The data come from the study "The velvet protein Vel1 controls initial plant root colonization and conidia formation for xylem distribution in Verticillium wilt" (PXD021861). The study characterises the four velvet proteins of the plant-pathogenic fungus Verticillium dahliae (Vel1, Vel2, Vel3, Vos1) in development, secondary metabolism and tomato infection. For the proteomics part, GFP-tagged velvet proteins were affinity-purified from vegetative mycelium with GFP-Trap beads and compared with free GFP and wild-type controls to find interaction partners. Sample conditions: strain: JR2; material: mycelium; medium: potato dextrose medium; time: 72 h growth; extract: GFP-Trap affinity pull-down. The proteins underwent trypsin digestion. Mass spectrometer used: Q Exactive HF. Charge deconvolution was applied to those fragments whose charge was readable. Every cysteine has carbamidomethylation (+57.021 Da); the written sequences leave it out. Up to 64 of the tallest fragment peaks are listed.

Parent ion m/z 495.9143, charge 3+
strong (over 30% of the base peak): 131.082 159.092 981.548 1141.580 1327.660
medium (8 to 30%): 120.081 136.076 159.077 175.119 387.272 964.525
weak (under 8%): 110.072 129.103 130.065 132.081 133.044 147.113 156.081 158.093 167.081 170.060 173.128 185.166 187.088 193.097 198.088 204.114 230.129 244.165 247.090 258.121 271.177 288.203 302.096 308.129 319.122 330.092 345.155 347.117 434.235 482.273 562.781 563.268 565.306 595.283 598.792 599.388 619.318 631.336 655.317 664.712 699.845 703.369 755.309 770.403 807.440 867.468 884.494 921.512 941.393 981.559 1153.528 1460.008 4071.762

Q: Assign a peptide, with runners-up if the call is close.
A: SAWCPPREDVLR
Match confidence: 99%

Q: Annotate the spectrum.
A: 175.119 (y1), 288.203 (y2), 387.272 (y3), 631.336 (y5), 884.494 (y7), 981.548 (y8), 1141.580 (y9), 1327.660 (y10), 699.845 (y11(2+)), 159.077 (b2), 345.155 (b3), 158.093 (y1-NH3), 271.177 (y2-NH3), 867.468 (y7-NH3), 434.235 (y7-NH3(2+)), 964.525 (y8-NH3), 482.273 (y8-H2O(2+)), 562.781 (y9-NH3(2+)), 131.082 (a2), 319.122 (internal-WC-CO), 347.117 (internal-WC), 595.283 (internal-PPRED), 133.044 (C(cam) immonium), 159.092 (W immonium)

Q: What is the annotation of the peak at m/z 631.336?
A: m/z 631.336, ion y5, the last 5 residues (EDVLR), charge 1+.